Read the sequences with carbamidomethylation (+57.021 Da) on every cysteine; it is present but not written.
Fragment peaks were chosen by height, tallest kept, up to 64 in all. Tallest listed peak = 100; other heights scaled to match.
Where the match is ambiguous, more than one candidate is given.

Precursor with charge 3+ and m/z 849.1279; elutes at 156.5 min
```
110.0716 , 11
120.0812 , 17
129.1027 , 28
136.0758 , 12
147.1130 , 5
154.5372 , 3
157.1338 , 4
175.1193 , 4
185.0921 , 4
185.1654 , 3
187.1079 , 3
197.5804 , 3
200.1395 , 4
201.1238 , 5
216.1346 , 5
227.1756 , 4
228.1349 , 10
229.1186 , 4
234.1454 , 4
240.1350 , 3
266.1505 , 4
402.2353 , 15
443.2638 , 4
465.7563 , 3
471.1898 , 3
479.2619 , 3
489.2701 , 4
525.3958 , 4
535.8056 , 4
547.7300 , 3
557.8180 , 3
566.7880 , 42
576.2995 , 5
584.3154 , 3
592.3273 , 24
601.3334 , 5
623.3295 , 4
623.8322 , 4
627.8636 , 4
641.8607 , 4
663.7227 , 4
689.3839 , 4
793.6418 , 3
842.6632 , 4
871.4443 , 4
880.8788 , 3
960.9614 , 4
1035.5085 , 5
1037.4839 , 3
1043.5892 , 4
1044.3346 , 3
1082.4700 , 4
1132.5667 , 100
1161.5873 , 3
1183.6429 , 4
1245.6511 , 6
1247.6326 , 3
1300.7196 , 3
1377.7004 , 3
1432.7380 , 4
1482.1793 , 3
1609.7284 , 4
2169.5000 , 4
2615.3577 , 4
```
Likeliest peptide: LSKNPYLNLASVLPSVCLSSPASK (99%)
Modified residues: only the fixed ones
Elemental formula: C113H189N29O35S
Precursor error: -0.1 ppm
Labelled peaks:
147.1130 y1+
234.1454 y2+
402.2353 y4+
489.2701 y5+
576.2995 y6+
689.3839 y7+
1035.5085 y10+
1132.5667 y11+
566.7880 y11++
1245.6511 y12+
623.3295 y12++
201.1238 b2+
443.2638 b4+
465.7563 b8++
1043.5892 b9+
557.8180 b10++
601.3334 b11++
1300.7196 b12+
129.1027 y1-H2O+
216.1346 y2-H2O+
1183.6429 b11-H2O+
592.3273 b11-H2O++
641.8607 b12-H2O++
185.0921 int(PS)
187.1079 int(SV)
200.1395 int(LN-CO)
228.1349 int(LN)
136.0758 Imm-Y
623.8322 y12++ iso1

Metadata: Species of origin: Homo sapiens. Recorded for this sample: strain: K562; material: cytoplasmic fraction; extract: total protein; method: nanoLC-MS/MS Q Exactive Plus, data-dependent. The protease here was trypsin. Ions fragmented via HCD.